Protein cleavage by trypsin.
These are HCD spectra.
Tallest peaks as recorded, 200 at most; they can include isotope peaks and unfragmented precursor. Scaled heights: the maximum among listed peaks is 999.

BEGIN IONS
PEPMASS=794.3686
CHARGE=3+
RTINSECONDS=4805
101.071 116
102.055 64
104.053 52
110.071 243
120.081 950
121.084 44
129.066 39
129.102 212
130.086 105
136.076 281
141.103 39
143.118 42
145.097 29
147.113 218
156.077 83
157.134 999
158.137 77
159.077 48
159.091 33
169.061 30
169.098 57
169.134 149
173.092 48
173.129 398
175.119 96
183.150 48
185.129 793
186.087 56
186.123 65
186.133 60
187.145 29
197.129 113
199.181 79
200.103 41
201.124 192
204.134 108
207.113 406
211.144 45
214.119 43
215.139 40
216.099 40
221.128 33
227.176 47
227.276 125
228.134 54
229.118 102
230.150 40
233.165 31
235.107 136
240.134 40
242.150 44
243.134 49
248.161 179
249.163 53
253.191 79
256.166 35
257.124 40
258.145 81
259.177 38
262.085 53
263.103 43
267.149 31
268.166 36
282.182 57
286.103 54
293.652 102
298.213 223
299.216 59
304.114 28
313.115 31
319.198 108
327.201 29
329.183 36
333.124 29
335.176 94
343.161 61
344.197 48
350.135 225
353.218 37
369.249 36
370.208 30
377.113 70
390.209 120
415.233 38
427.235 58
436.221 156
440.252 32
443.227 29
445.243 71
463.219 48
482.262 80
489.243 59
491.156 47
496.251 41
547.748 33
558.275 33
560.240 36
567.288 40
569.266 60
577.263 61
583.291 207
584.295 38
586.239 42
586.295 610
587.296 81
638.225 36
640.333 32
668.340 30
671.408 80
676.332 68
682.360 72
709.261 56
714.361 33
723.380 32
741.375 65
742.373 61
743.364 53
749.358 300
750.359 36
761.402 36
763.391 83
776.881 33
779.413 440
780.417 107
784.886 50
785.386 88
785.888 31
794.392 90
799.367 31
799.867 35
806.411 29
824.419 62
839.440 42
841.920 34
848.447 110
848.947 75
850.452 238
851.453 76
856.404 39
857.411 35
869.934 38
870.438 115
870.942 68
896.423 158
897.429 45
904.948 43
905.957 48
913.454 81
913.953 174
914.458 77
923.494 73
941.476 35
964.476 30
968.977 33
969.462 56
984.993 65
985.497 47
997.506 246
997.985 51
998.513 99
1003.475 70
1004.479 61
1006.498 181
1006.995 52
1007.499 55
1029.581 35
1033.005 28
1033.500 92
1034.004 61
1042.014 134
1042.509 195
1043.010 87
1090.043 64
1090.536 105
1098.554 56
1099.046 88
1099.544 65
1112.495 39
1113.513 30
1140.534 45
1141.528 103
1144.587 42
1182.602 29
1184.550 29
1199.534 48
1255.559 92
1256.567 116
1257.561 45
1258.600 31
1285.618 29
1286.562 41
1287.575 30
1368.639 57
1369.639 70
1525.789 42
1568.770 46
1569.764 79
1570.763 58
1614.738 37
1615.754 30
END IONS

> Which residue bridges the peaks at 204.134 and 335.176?
The distance between the peaks is 131.042, which fits the residue mass of methionine (M), 131.040.

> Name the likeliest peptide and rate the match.
SFDLNVANM(ox)DNFFAPVFTMGK
Posterior probability: 0.99

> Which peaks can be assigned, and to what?
Imm-M 104.053
Imm-F 120.081
Imm-F+i 121.084
y1-18 129.102
y1-17 130.086
y1 147.113
y2-18 186.123
y2 204.134
a2 207.113
b2 235.107
APV internal 268.166
LNV internal 327.201
ANM(ox) internal 333.124
y3 335.176
DLN internal 343.161
PVF internal 344.197
b3 350.135
NM(ox)D internal 377.113
y7^2 390.209
FAPV internal 415.233
y4 436.221
PVFT internal 445.243
b4 463.219
NM(ox)DN internal 491.156
b5-17 560.240
b5 577.263
y5 583.291
y5+i 584.295
b6 676.332
y6 682.360
y7-18 761.402
y7 779.413
y7+i 780.417
y8 850.452
y8+i 851.453
y10 1144.587

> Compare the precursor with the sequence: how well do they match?
The theoretical value, m/z 794.3695, yields a relative error of -1.2 ppm.

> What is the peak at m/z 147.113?
That peak, m/z 147.113, is y1: the last residue (K), charge 1+.

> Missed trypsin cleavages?
No site was missed.

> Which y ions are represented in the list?
y1, y2, y3, y4, y5, y6, y7, y8 and y10.